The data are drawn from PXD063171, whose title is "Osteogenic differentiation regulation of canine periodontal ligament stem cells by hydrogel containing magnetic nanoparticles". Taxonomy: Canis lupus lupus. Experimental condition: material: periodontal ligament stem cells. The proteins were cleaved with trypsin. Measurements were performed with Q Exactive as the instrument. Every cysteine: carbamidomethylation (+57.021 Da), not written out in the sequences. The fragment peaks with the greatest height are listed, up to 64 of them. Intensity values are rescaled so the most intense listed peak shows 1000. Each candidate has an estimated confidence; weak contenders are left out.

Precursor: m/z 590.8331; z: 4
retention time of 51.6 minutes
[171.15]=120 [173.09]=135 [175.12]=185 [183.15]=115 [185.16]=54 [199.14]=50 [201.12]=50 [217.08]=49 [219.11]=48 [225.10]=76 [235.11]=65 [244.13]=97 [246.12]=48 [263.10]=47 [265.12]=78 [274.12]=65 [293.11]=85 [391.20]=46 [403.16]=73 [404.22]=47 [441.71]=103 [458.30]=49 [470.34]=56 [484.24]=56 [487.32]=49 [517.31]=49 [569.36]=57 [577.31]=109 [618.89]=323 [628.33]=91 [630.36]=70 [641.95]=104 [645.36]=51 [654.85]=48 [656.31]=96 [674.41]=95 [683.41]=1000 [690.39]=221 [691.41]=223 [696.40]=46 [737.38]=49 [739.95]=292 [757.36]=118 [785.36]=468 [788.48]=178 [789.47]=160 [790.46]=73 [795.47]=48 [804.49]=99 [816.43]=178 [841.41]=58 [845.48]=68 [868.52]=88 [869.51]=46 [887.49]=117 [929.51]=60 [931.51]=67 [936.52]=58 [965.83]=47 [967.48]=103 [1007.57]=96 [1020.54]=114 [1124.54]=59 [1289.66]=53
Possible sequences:
1. SWRPEEPIEVIRPEIAALVR [near certain]
Modified residues: none; Error: +0.9 ppm; Intensity explained: 46%; Bonds covered: 10 of 19; Precursor neutral mass: 2359.303 Da; Residues whose order the peaks leave open: S1-W2, R3-E5, I11-R12, P13-A16, A17-V19
Assigned peaks:
175.12 y1
246.12 a2
274.12 b2
441.71 b7++
458.30 y4
569.36 y10++
618.89 y11++
656.31 b5
674.41 y12-H2O++
683.41 y12++
696.40 y18+++
739.95 y13++
757.36 a6
785.36 b6
788.48 y14++
868.52 y8
1124.54 b9